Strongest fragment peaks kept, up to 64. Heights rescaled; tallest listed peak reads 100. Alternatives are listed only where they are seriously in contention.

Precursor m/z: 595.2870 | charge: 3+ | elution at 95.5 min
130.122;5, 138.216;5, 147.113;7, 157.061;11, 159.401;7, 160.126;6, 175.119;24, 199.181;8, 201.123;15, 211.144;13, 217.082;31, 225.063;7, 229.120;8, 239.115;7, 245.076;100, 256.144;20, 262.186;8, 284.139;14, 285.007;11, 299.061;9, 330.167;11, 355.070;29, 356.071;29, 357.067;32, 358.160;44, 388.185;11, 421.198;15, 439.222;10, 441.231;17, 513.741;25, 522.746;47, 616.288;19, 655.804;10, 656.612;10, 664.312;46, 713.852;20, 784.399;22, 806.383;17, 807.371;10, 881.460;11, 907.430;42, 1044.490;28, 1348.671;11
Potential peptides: no reliable match

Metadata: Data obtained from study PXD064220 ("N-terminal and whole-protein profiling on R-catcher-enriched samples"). Sample organism: Homo sapiens. Sample details: material: cell line lysate, R-catcher-enriched proteins; treatment: R-catcher pull-down (N-terminal arginylation binder); extract: whole-protein tryptic digest, high-pH RPLC fractionated; fraction: high-pH fraction 02. Digestion: trypsin. Mass spectrometer Q Exactive, fragmentation HCD.